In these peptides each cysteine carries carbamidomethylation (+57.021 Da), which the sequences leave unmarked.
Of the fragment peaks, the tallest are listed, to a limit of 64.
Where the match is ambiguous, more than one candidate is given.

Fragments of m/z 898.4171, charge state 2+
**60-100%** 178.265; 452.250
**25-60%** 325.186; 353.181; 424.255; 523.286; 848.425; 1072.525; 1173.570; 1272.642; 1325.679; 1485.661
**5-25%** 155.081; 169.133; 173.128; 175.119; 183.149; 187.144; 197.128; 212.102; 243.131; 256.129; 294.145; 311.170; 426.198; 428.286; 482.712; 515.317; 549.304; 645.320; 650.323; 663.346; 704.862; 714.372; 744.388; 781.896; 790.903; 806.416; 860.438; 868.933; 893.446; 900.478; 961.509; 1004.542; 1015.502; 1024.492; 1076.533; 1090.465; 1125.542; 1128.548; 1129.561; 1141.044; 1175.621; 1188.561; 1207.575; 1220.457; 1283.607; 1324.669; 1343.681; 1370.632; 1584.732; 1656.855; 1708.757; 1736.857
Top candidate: NPVDYMDLPFSASPSR [good, 90%]
Theoretical neutral mass: 1794.8247 Da
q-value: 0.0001
From protein: Sorbin and SH3 domain containing 1 (SORBS1, A0A2I3M4U0)
Location: 1193-1208
Measured neutral mass: 1794.820 Da
Stretches of unproven order: N1-P2, P9-S15
Assignments: 175.119 is y1; 212.102 is b2; 294.145 is b3-NH3; 311.170 is b3; 426.198 is b4; 848.425 is y8; 961.509 is y9; 1076.533 is y10; 1207.575 is y11; 1370.632 is y12; 1485.661 is y13; 1584.732 is y14

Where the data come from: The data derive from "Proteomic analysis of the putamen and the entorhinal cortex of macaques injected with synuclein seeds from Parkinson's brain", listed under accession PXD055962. The sample: organism: Papio (baboon). Peptides were generated by digestion with trypsin. Data were collected with HCD fragmentation on Orbitrap Fusion Lumos.